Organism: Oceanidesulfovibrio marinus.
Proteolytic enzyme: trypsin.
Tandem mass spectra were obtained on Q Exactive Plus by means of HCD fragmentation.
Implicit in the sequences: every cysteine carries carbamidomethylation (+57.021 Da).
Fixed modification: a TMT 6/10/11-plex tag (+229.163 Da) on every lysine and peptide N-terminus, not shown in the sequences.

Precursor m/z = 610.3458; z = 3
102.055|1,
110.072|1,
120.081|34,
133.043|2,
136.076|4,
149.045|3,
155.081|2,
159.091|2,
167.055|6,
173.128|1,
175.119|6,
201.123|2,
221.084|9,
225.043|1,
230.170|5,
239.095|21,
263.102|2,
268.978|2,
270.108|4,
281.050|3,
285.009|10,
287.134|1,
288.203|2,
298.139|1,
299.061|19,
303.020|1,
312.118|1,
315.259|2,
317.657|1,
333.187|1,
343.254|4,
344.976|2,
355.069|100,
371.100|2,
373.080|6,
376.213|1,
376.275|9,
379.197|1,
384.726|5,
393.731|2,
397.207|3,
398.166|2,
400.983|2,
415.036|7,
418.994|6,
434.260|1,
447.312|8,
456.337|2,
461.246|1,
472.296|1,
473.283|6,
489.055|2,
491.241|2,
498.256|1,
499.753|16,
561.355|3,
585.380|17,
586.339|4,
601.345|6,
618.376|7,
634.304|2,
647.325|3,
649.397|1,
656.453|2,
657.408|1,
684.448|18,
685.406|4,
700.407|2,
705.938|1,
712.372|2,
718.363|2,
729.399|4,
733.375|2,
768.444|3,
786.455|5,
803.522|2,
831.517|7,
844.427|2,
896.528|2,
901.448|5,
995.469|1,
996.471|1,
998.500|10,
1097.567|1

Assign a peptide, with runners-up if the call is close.
IIEVFPGDQQGQIR
Reliability: 99%

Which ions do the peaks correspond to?
120.081	imm(F)
684.448	b4
585.380	b3
499.753	y9 2+
998.500	y9
831.517	b5
601.345	y5
175.119	y1
473.283	y4
901.448	y8
230.170	intact tag
343.254	b1
270.108	internal-PGD
729.399	y6
456.337	b2
844.427	y7
656.453	a4
398.166	internal-PGDQ
491.241	y9-NH3 2+
315.259	a1
712.372	y6-NH3
803.522	a5
288.203	y2
102.055	imm(E)
Probable second peptide in the scan: M(ox)QEVFDLAWQTGR, 3+, precursor 609.31. Ions: y3 333.187, y4 461.246, b3 634.304, y5 647.325, y6 718.363, b4 733.375, b6 995.469